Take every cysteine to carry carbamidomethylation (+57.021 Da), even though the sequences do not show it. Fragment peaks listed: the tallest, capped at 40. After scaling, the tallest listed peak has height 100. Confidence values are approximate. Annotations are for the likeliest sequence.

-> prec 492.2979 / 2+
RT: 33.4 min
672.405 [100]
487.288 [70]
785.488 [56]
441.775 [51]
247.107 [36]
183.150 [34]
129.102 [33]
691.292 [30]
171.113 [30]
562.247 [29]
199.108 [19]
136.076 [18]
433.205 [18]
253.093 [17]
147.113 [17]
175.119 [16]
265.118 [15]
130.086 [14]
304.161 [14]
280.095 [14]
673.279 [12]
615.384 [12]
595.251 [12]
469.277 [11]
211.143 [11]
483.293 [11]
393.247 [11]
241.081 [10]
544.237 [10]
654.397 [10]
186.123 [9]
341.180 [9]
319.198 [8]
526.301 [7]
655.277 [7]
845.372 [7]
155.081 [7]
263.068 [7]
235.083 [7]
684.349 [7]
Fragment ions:
129.102	y1-H2O
130.086	y1-NH3
147.113	y1
171.113	a2
183.150	PI-CO internal
186.123	GK internal
199.108	b2
211.143	PI internal
319.198	y3
341.180	PATA internal
393.247	y8++
441.775	y9++
469.277	y5-H2O
483.293	prec-H2O++
487.288	y5
615.384	y6
654.397	y7-H2O
672.405	y7
785.488	y8
Peptide call: TPIGKPATAK, probability 99%
Chemical formula: C44H78N12O13; Calculated mass: 982.5811 Da; Precursor mass error: +0.1 ppm; Bonds covered: 7 of 9; Protein's organism: Homo sapiens

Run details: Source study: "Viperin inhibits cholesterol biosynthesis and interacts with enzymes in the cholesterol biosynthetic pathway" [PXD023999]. Sample from Homo sapiens. The study asks how the antiviral protein viperin affects cholesterol biosynthesis and which proteins it binds. FLAG-tagged viperin or empty vector was expressed in HEK293T cells, and anti-FLAG immunoprecipitates were analysed by label-free proteomics in triplicate to define the viperin interactome. Conditions of this sample: strain: HEK293T; material: cells; genotype: 3x-FLAG-viperin overexpression; treatment: anti-FLAG pull-down; extract: anti-FLAG immunoprecipitation. The proteins underwent trypsin digestion. Fragmentation: HCD; instrument: Orbitrap Fusion.